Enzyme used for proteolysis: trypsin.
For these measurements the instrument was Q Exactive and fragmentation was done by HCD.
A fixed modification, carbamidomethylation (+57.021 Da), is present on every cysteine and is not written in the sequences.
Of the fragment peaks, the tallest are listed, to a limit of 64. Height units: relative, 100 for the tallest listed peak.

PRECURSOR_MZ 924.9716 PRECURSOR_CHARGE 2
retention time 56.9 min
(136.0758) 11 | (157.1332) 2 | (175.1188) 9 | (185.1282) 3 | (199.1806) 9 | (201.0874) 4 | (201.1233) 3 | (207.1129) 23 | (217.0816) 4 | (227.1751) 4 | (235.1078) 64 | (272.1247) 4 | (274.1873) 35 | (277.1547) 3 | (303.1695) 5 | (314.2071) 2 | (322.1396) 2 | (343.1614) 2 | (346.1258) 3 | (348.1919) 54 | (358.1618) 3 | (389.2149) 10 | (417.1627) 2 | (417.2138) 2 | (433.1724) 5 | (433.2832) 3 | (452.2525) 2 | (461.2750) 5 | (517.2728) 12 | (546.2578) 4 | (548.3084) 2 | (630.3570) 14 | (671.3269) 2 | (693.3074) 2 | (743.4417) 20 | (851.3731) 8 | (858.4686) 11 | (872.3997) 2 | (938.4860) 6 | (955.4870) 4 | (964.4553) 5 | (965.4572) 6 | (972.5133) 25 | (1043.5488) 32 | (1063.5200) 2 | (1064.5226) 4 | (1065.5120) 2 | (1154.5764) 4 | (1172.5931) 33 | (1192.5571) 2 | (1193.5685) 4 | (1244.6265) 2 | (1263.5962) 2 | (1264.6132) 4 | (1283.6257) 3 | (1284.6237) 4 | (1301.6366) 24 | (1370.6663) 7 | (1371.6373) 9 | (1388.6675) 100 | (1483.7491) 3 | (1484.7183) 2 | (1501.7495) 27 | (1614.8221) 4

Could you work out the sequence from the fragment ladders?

Precursor: m/z 924.9716; charge: 2+; neutral mass: 1847.929 Da.

y ions: C-terminus first, starting mass water plus a proton (19.018):
y1 175.1188: +156.1010 = R
y2 274.1873: +99.0685 = V
y3 389.2149: +115.0276 = D
y4 517.2728: +128.0579 = Q
y5 630.3570: +113.0842 = L/I
y6 743.4417: +113.0847 = L/I
y7 858.4686: +115.0269 = D
y8 972.5133: +114.0447 = N
y9 1043.5488: +71.0355 = A
y10 1172.5931: +129.0443 = E
y11 1301.6366: +129.0435 = E
y12 1388.6675: +87.0309 = S
y13 1501.7495: +113.0820 = L/I
y14 1614.8221: +113.0726 = L/I
Spacing between the final y ion and MH+: 234.11 = a gap that could be A + Y, or F + S, or H + P

b ladder as read from the N-terminus, with a proton (1.007) as the base:
b2 235.1078: +234.1005 = a gap that could be A + Y, or F + S, or H + P
b3 348.1919: +113.0841 = L/I
b4 461.2750: +113.0831 = L/I
b5 548.3084: +87.0334 = S

Together the steps give <234.1005>LLSEEANDLLQDVR, with each open stretch written as its mass. Any L could be I.

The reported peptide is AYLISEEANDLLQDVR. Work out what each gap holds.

AY weighs 234.100, for the gap of 234.1005.
Peptide mass: 1847.927 Da (calculated).

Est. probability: 99%
Peak assignments: 175.1188 y(1) +R, 274.1873 y(2) +V, 389.2149 y(3) +D, 517.2728 y(4) +Q, 630.3570 y(5) +L, 743.4417 y(6) +L, 858.4686 y(7) +D, 972.5133 y(8) +N, 1043.5488 y(9) +A, 1172.5931 y(10) +E, 1301.6366 y(11) +E, 1388.6675 y(12) +S, 1501.7495 y(13) +I, 1614.8221 y(14) +L, 235.1078 b(2) +AY, 348.1919 b(3) +L, 461.2750 b(4) +I, 548.3084 b(5) +S, 955.4870 y(8)-NH3, 1154.5764 y(10)-H2O, 1283.6257 y(11)-H2O, 1370.6663 y(12)-H2O, 1371.6373 y(12)-NH3, 1483.7491 y(13)-H2O, 1484.7183 y(13)-NH3, 207.1129 a(2), 433.2832 a(4), 199.1806 internal LI-CO, 201.0874 internal EA, 201.1233 internal IS, 217.0816 internal SE, 227.1751 internal LI, 277.1547 internal YL, 314.2071 internal LIS, 343.1614 internal NDL, 346.1258 internal SEE, 417.1627 internal SEEA, 136.0758 Imm-Y, 1284.6237 y(11)-H2O+i